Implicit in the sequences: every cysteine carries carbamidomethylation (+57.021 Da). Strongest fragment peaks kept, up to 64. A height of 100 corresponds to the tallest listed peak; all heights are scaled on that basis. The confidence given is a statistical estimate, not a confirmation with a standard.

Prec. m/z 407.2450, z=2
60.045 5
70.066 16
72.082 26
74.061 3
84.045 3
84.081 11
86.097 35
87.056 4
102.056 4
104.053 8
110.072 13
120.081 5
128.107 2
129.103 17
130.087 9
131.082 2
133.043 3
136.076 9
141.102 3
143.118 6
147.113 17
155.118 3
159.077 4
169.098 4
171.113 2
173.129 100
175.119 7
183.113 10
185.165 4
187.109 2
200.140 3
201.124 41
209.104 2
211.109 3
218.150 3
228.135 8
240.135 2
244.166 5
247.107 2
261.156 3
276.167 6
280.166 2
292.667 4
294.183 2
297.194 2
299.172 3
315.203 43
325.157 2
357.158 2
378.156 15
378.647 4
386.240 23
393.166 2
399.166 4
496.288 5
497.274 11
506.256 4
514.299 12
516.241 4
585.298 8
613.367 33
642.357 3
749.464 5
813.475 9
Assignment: SLVQAPAK
Confidence: 0.99
Modifications: none
Molecular formula: C36H64N10O11
Theoretical neutral mass: 812.4756 Da
Precursor mass error: -0.2 ppm
Cleavages seen: 6 of 7
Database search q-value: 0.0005
Protein: nitric oxide dioxygenase (SMACR_05696, A0A8S8ZP45)
Location: 295-302
Residues the ladder does not order: S1-L2
Annotated peaks: 173.13: a2+, 315.20: y3+, 201.12: b2+, 86.10: imm(L/I), 613.37: y6+, 72.08: imm(V), 386.24: y4+, 147.11: y1+, 129.10: y1-H2O+, 70.07: imm(P), 514.30: y5+, 84.08: imm(K-NH3), 497.27: y5-NH3+, 183.11: b2-H2O+, 130.09: y1-NH3+, 228.14: int VQ, 60.05: a1+, 169.10: int AP, 218.15: y2+, 141.10: int AP-CO, 84.05: imm(Q-NH3), 299.17: int VQA, 200.14: y2-H2O+, 240.14: int APA, 297.19: y3-H2O+

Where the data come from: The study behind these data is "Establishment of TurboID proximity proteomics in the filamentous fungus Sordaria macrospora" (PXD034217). The sample originates from Sordaria macrospora. Recorded for this sample: material: mycelium; medium: Sordaria Westergaard's medium with 50 nM biotin and 40 mg/L arginine; time: 4 days growth; treatment: biotin boost 10 µM, 30 min; extract: biotin affinity purification (Strep-Tactin). The sample was digested using trypsin. Acquired on Q Exactive HF. Processing: isotope clusters collapsed and converted to charge 1; other peaks left as measured.